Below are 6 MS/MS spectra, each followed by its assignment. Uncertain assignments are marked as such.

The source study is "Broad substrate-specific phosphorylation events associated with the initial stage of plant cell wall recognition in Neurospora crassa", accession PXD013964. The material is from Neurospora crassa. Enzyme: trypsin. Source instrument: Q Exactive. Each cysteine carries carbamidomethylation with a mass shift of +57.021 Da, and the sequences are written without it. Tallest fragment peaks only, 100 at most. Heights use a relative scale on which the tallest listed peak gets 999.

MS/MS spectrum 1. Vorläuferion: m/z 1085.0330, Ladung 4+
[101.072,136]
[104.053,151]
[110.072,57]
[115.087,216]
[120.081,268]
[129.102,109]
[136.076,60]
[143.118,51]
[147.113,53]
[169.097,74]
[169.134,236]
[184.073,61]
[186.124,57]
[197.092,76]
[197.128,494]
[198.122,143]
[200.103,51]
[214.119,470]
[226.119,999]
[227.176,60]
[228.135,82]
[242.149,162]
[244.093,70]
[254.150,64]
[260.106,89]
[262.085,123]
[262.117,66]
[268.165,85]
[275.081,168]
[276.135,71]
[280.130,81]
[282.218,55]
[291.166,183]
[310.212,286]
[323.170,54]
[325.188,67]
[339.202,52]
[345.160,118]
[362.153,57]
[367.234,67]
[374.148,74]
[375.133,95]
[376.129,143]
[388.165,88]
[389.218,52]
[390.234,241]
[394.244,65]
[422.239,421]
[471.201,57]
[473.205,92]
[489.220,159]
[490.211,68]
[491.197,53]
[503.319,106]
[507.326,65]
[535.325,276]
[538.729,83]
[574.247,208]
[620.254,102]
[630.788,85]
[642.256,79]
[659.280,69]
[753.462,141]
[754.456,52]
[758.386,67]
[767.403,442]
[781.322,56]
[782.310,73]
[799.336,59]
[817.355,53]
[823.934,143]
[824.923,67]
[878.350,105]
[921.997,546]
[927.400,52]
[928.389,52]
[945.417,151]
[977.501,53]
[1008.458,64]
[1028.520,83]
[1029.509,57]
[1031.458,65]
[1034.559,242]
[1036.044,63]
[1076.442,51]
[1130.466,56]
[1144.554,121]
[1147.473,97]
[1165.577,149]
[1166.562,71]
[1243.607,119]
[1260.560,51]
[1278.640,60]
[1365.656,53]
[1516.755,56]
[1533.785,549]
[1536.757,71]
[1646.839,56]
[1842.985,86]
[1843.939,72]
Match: VNMQDASAQMALLQFMTCNLPQPVIPASIHCDHLIVGSK at M+2
How sure: 0.45
Other candidates: VNMQDASAQMALLQFMTCN[+0.9840]LPQPVIPASIHCDHLIVGSK at M+1, 0.40; VNMQDASAQMALLQ[+0.9840]FMTCNLPQPVIPASIHCDHLIVGSK at M+1, 0.10
The 1 Da shift has two readings: isotope or deamidation.
Labelled peaks under the best match: 147.113 -> y1+ | 291.166 -> y3+ | 390.234 -> y4+ | 503.319 -> y5+ | 753.462 -> y7+ | 1028.520 -> y9+ | 1165.577 -> y10+ | 1278.640 -> y11+ | 1533.785 -> y14+ | 767.403 -> y14++ | 1646.839 -> y15+ | 823.934 -> y15++ | 1842.985 -> y17+ | 921.997 -> y17++ | 1034.559 -> y19++ | 214.119 -> b2+ | 345.160 -> b3+ | 659.280 -> b6+ | 817.355 -> b8+ | 945.417 -> b9+ | 1076.442 -> b10+ | 1147.473 -> b11+ | 1260.560 -> b12+ | 129.102 -> y1-H2O+ | 1516.755 -> y14-NH3+ | 758.386 -> y14-H2O++ | 977.501 -> y18-NH3++ | 197.092 -> b2-NH3+ | 642.256 -> b6-NH3+ | 799.336 -> b8-H2O+ | 927.400 -> b9-H2O+ | 928.389 -> b9-NH3+ | 1130.466 -> b11-NH3+ | 186.124 -> a2+ | 169.097 -> internal PA | 169.134 -> internal PV-CO | 197.128 -> internal PV | 198.122 -> internal PQ-CO | 200.103 -> internal AQ | 226.119 -> internal PQ | 227.176 -> internal LL | 228.135 -> internal NL | 242.149 -> internal LQ | 244.093 -> internal QD | 260.106 -> internal MQ | 262.085 -> internal TC | 275.081 -> internal CN | 276.135 -> internal QF | 310.212 -> internal PVI | 323.170 -> internal PQP | 325.188 -> internal NLP | 339.202 -> internal LPQ | 374.148 -> internal NMQ | 375.133 -> internal MQD | 376.129 -> internal TCN | 388.165 -> internal CNL | 389.218 -> internal LQF | 422.239 -> internal PQPV | 535.325 -> internal PQPVI | 101.072 -> Q immonium | 104.053 -> M immonium | 110.072 -> H immonium | 120.081 -> F immonium

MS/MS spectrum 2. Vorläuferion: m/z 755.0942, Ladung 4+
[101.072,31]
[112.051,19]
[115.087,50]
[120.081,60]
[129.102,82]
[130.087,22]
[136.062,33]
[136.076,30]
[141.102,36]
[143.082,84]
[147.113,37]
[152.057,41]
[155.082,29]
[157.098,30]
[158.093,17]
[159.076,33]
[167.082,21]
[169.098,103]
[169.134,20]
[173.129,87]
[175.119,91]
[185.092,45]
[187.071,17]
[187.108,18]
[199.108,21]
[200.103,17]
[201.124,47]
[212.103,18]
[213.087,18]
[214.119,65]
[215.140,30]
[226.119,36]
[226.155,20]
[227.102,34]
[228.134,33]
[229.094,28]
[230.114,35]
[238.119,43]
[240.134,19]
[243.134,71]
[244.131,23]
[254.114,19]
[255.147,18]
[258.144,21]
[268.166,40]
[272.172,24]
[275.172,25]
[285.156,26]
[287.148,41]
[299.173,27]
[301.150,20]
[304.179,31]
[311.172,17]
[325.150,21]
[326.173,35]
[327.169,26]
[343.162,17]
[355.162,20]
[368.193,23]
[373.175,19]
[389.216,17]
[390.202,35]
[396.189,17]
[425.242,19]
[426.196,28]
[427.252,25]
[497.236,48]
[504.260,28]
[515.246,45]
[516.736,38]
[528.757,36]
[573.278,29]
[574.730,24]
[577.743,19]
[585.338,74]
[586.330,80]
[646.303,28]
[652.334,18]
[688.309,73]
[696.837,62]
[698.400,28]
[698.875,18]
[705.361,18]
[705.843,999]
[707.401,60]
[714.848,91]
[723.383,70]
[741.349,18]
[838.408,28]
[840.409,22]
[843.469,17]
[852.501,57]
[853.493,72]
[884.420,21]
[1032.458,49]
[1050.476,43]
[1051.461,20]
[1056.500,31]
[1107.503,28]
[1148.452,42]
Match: AAAATEPEVVSTGVDAVSAAAPSSSSSS[+79.9663]SSQK at M+1
How sure: 0.15
Other candidates: AAAATEPEVVSTGVDAVSAAAPSSSSS[+79.9663]SSSQK at M+1, 0.15; AAAATEPEVVSTGVDAVSAAAPSSSSSSS[+79.9663]SQK at M+1, 0.15; AAAATEPEVVSTGVDAVSAAAPSSSS[+79.9663]SSSSQK at M+1, 0.10
The doubt is over which residue is modified.
Labelled peaks under the best match: 147.113 -> y1+ | 275.172 -> y2+ | 1148.452 -> y11+ | 574.730 -> y11++ | 143.082 -> b2+ | 214.119 -> b3+ | 285.156 -> b4+ | 515.246 -> b6+ | 741.349 -> b8+ | 840.409 -> b9+ | 129.102 -> y1-H2O+ | 130.087 -> y1-NH3+ | 258.144 -> y2-NH3+ | 1050.476 -> y11-H3PO4+ | 368.193 -> b5-H2O+ | 497.236 -> b6-H2O+ | 115.087 -> a2+ | 101.072 -> Q immonium

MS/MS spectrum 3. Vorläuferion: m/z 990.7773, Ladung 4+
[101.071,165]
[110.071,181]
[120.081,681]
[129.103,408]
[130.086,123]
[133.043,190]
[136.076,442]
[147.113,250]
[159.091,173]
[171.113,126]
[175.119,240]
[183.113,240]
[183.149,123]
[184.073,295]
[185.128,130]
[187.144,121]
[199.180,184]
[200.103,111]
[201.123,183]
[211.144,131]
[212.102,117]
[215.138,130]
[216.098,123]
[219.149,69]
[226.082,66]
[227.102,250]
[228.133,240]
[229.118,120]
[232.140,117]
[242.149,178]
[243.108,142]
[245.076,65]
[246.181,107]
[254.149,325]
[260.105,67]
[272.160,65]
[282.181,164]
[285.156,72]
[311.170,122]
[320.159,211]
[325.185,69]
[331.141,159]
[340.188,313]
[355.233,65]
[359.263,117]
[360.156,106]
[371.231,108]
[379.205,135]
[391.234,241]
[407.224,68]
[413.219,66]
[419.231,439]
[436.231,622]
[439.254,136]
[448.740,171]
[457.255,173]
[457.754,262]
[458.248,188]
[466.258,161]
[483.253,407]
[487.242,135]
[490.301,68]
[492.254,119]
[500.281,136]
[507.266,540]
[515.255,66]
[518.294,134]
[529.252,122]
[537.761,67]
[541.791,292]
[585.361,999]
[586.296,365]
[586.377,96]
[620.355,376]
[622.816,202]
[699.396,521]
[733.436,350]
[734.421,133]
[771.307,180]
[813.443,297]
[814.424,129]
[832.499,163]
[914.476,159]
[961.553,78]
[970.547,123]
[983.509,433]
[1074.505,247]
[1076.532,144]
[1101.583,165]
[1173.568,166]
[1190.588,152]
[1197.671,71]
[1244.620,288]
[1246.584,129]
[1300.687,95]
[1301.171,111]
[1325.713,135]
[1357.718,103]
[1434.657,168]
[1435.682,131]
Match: RAQMVINTCVALGVQNPIAMIHDVGAGGLSNALPELVK at M+3
How sure: 0.80
Other candidates: RAQMVINTCVALGVQN[+0.9840]PIAMIHDVGAGGLSNALPELVK at M+2, 0.05
The 1 Da shift has two readings: isotope or deamidation.
Labelled peaks under the best match: 147.113 -> y1+ | 246.181 -> y2+ | 359.263 -> y3+ | 585.361 -> y5+ | 970.547 -> y9+ | 1197.671 -> y12+ | 1101.583 -> y22++ | 1300.687 -> y26++ | 487.242 -> b4+ | 699.396 -> b6+ | 813.443 -> b7+ | 407.224 -> b7++ | 914.476 -> b8+ | 457.754 -> b8++ | 1074.505 -> b9+ | 537.761 -> b9++ | 1173.568 -> b10+ | 1244.620 -> b11+ | 622.816 -> b11++ | 1357.718 -> b12+ | 983.509 -> b18++ | 129.103 -> y1-H2O+ | 130.086 -> y1-NH3+ | 448.740 -> b8-H2O++ | 529.252 -> b9-NH3++ | 228.133 -> internal VGA | 242.149 -> internal ALG | 243.108 -> internal GAGG | 282.181 -> internal PIA | 285.156 -> internal GVQ | 325.185 -> internal NPI | 331.141 -> internal AQM | 340.188 -> internal LPE | 413.219 -> internal PIAM | 439.254 -> internal PELV | 101.071 -> Q immonium | 110.071 -> H immonium | 133.043 -> C(cam) immonium

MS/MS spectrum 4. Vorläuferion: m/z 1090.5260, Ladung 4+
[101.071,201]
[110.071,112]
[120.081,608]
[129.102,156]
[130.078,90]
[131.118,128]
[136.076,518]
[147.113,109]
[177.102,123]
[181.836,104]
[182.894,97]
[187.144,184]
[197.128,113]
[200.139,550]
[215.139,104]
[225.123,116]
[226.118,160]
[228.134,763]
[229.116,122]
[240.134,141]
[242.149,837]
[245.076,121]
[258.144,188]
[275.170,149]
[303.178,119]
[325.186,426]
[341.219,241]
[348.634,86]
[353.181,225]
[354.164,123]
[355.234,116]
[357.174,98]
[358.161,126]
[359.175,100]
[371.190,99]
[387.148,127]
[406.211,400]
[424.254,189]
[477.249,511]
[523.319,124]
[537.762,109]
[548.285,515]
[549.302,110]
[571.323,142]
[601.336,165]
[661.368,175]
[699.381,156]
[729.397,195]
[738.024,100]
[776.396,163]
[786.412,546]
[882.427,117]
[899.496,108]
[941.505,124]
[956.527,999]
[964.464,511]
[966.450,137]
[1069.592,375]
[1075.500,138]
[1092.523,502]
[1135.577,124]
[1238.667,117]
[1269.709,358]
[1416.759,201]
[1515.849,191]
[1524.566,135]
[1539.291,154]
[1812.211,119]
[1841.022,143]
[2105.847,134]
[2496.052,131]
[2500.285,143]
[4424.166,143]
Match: LQINMVIEDEKISLDELQEEIAGFEDYVQSTDIAAMQK at M+3
How sure: 0.60
Other candidates: LQINMVIEDEKISLDELQ[+0.9840]EEIAGFEDYVQSTDIAAMQK at M+2, 0.30
The 1 Da shift has two readings: isotope or deamidation.
Labelled peaks under the best match: 147.113 -> y1+ | 275.170 -> y2+ | 406.211 -> y3+ | 477.249 -> y4+ | 548.285 -> y5+ | 661.368 -> y6+ | 776.396 -> y7+ | 964.464 -> y9+ | 1092.523 -> y10+ | 242.149 -> b2+ | 355.234 -> b3+ | 699.381 -> b6+ | 941.505 -> b8+ | 129.102 -> y1-H2O+ | 258.144 -> y2-NH3+ | 1075.500 -> y10-NH3+ | 537.762 -> y10-H2O++ | 225.123 -> b2-NH3+ | 353.181 -> internal ELQ-H2O | 358.161 -> internal IED | 359.175 -> internal INM | 371.190 -> internal ELQ | 387.148 -> internal QEE | 101.071 -> Q immonium | 120.081 -> F immonium | 136.076 -> Y immonium

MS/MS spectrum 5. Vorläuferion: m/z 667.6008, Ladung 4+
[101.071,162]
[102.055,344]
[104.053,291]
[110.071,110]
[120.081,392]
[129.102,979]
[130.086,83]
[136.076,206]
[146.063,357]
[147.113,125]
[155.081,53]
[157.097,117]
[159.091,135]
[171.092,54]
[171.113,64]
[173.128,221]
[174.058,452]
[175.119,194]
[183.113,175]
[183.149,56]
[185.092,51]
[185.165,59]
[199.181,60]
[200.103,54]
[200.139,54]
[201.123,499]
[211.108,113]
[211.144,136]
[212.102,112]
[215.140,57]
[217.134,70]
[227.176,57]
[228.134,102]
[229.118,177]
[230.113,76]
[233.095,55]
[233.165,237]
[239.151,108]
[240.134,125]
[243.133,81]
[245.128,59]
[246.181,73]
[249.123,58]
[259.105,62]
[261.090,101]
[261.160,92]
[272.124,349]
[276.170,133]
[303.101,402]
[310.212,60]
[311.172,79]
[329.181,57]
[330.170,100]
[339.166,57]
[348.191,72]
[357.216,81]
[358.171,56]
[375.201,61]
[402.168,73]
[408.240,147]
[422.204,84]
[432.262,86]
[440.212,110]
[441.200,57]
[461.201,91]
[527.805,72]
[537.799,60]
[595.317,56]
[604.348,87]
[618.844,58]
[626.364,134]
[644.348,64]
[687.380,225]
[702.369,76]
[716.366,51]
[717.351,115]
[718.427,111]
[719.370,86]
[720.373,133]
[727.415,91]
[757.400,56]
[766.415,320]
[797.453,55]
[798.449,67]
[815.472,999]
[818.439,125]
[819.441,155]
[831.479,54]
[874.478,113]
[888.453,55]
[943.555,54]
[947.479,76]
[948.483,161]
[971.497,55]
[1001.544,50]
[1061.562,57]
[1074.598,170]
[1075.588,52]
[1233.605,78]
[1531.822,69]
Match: M[+15.9949]E[+14.0157]VQTVE[+14.0157]FKPFTDQKPGTSGLRK
How sure: 0.30
Labelled peaks: 147.113 -> y1+ | 718.427 -> y7+ | 815.472 -> y8+ | 408.240 -> y8++ | 943.555 -> y9+ | 644.348 -> y12++ | 1531.822 -> y14+ | 766.415 -> y14++ | 1075.588 -> y19++ | 1233.605 -> b10+ | 129.102 -> y1-H2O+ | 130.086 -> y1-NH3+ | 200.139 -> y3-NH3++ | 797.453 -> y8-H2O+ | 798.449 -> y8-NH3+ | 527.805 -> y10-NH3++ | 757.400 -> y14-H2O++ | 311.172 -> internal VQT-H2O | 329.181 -> internal VQT | 461.201 -> internal PFTD | 717.351 -> internal PFTDQK | 101.071 -> Q immonium | 104.053 -> M immonium | 120.081 -> F immonium

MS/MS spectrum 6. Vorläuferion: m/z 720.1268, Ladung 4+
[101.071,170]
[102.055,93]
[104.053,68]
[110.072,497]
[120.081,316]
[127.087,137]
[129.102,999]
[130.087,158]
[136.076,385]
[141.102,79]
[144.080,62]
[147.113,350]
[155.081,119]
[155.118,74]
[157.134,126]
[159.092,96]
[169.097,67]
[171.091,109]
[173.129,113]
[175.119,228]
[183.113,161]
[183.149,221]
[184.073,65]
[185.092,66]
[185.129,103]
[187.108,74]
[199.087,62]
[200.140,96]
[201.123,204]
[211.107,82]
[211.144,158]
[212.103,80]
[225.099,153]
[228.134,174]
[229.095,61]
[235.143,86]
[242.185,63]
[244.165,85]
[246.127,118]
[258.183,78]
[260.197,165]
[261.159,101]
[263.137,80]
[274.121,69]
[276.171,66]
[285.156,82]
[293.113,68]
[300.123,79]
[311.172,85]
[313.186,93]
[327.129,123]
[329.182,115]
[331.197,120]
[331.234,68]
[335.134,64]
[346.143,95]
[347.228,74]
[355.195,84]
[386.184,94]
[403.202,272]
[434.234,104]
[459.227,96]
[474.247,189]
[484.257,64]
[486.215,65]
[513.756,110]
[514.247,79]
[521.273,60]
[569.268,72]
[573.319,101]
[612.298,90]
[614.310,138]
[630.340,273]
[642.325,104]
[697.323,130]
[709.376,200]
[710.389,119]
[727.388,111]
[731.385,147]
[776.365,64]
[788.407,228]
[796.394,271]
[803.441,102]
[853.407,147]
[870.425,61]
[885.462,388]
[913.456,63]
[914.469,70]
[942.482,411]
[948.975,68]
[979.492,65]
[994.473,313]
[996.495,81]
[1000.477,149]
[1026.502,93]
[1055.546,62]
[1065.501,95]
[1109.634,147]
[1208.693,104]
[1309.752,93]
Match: HSNFKLPSDPSKPIICIGPGTGVAPMR at M+1
How sure: 0.99
Labelled peaks: 175.119 -> y1+ | 474.247 -> y4+ | 573.319 -> y5+ | 630.340 -> y6+ | 731.385 -> y7+ | 788.407 -> y8+ | 885.462 -> y9+ | 942.482 -> y10+ | 225.099 -> b2+ | 486.215 -> b4+ | 614.310 -> b5+ | 727.388 -> b6+ | 1026.502 -> b9+ | 513.756 -> b9++ | 386.184 -> y3-NH3+ | 434.234 -> y9-H2O++ | 709.376 -> b6-H2O+ | 355.195 -> b6-H2O++ | 212.103 -> internal GPG | 228.134 -> internal GVA | 313.186 -> internal PSK | 329.182 -> internal TGVA | 484.257 -> internal PIIC | 612.298 -> internal PSDPSK | 104.053 -> M immonium | 110.072 -> H immonium | 120.081 -> F immonium